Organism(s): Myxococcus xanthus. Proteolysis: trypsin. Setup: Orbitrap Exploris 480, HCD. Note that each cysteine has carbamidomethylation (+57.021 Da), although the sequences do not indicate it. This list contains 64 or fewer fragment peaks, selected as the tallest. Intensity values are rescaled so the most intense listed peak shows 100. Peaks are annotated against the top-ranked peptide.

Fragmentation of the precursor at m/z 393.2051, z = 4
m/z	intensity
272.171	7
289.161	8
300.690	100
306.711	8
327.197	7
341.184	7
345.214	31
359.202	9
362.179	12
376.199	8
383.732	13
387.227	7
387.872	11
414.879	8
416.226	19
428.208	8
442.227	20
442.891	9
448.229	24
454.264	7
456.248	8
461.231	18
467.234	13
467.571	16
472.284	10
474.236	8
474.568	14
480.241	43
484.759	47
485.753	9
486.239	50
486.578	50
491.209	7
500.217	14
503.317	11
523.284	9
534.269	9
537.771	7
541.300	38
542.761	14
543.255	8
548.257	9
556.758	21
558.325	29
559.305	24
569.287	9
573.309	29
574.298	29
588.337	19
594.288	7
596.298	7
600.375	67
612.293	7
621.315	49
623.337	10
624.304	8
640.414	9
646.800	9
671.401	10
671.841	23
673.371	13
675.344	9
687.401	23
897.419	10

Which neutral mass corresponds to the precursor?
That works out to 1568.791 Da: (m/z − 1.00728) × 4.

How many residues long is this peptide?
Residues: 14.

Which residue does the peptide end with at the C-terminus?
Lysine, written K.

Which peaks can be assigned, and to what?
* 345.214 = y3
* 675.344 = y6
* 416.226 = y7^2
* 484.759 = y8^2
* 541.300 = y9^2
* 621.315 = y10^2
* 671.841 = y11^2
* 467.234 = y12^3
* 486.239 = y13^3
* 448.229 = b8^2
* 556.758 = b10^2
* 327.197 = y3-H2O
* 467.571 = y12^3 iso1
* 486.578 = y13^3 iso1

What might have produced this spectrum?
LGGTCLHRGCIPTK - confident, 99%

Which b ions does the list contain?
b8 and b10.

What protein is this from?
Dihydrolipoyl dehydrogenase (BHS09_20770, A0AAE6G222), residues 39 to 52 (not unique: other genes encoding it, 1).

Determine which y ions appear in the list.
y3, y6, y7, y8, y9, y10, y11, y12 and y13.